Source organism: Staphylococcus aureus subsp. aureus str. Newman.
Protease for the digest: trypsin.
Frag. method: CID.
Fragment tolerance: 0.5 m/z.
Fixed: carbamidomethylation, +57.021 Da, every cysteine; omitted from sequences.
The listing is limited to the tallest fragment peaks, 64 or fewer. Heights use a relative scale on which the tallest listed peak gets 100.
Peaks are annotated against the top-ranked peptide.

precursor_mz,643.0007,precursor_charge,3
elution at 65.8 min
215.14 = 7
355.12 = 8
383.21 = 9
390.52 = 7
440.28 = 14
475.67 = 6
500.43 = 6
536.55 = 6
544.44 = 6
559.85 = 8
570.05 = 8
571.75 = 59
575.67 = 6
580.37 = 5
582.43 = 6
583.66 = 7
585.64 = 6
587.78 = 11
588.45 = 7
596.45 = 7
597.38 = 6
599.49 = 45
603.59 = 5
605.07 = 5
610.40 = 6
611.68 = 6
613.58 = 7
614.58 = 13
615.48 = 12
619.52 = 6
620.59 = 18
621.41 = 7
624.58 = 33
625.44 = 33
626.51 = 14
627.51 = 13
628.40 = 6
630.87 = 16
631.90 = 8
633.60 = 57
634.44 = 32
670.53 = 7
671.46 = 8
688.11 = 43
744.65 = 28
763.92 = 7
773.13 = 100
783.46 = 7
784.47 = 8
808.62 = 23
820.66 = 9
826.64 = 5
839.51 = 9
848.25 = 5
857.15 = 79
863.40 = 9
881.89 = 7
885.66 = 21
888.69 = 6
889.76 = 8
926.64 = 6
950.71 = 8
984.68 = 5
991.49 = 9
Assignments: 950.71 is y8, 544.44 is y9^2+ +H, 587.78 is y10^2+ +S, 688.11 is y12^2+ +AE, 744.65 is y13^2+ +L, 773.13 is y14^2+ +G, 808.62 is y15^2+ +A, 857.15 is y16^2+ +P, 571.75 is y16^3+, 885.66 is y17^2+ +G, 215.14 is b2 +[+26.0157]-MG, 383.21 is b4 +PA, 440.28 is b5 +G, 624.58 is b7 +LA
Proposed sequence: [+26.0157]-MGPAGLAESHPHNIQITK - fairly confident
Theoretical neutral mass: 1925.9782 Da
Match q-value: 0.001
Protein's organism: Staphylococcus aureus
Observed mass: 1925.980 Da